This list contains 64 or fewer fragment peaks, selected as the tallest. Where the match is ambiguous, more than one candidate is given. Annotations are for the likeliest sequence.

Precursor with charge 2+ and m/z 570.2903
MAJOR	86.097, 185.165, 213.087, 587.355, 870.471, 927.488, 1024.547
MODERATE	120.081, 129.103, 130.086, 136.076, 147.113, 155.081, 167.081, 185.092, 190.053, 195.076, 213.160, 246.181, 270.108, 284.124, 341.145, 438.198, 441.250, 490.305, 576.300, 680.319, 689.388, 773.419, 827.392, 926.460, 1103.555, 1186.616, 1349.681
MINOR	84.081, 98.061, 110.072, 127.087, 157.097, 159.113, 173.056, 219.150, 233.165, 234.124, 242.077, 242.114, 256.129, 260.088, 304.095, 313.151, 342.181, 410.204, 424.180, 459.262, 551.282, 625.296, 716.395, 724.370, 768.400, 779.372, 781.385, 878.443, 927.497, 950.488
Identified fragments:
147.113	y1 +K
246.181	y2 +V
490.305	y4 +PF
587.355	y5 +P
716.395	y6 +E
773.419	y7 +G
870.471	y8 +P
927.497	y9 +G
1024.547	y10 +P
213.087	b2 +[+27.9949]-SP
270.108	b3 +G
424.180	b5 +PG
129.103	y1-H2O
130.086	y1-NH3
195.076	b2-H2O
185.092	a2
242.114	a3
127.087	internal-PG-CO
155.081	internal-PG
284.124	internal-PGE
341.145	internal-GPGE
342.181	internal-PPF
438.198	internal-PGPGE
441.250	internal-PPFV
625.296	internal-PGEPPF
84.081	immonium K-NH3
120.081	immonium F
Best candidate: [+27.9949]-SPGPGEPPFVK (80%) / S[+27.9949]PGPGEPPFVK (10%)
Measured neutral mass: 1138.566 Da

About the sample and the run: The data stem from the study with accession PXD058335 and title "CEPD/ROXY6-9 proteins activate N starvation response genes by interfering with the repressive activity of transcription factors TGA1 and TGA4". Organism: Arabidopsis thaliana. Experimental condition: strain: Col-0; material: root; treatment: biotin 150 µM, 1 h; extract: streptavidin pull-down of biotinylated proteins. Proteins were subjected to digestion with trypsin. MS/MS acquired on Q Exactive HF. Where isotope peaks gave a fragment's charge, it was converted to its singly charged m/z.